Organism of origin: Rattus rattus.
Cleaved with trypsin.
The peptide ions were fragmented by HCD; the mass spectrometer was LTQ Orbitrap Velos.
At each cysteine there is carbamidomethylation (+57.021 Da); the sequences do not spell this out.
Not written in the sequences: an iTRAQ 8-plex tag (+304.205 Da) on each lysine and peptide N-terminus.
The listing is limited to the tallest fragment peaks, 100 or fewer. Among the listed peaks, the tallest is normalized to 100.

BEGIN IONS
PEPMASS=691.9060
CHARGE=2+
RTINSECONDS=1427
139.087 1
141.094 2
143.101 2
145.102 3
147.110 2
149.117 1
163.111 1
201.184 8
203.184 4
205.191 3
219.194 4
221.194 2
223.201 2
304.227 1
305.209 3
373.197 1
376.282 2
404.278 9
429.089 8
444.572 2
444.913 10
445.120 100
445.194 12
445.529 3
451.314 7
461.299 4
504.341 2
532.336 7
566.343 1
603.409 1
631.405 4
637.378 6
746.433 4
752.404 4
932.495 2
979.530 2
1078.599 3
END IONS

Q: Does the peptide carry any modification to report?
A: Yes. Modification list: deamidation on N5.

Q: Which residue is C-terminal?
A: Residue: lysine (K).

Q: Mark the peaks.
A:
y1 +K	451.314
y2 +D	566.343
y3 +A	637.378
y4 +N(deam)	752.404
y7 +GAV	979.530
b1 +V	404.278
b2 +G	461.299
b3 +A	532.336
b4 +V	631.405
b5 +N(deam)	746.433
b7 +AD	932.495
a1	376.282
a3	504.341
a4	603.409
intact tag	305.209

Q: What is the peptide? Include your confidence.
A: VGAVN(deam)ADK
Est. probability: 99%

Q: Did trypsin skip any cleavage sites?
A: No missed sites.

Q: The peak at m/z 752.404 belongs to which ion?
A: Peak m/z 752.404 -> y4: the last 4 residues (NADK), charge 1+.

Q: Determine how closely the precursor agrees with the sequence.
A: We calculate m/z 691.9086, so the error is -3.8 ppm.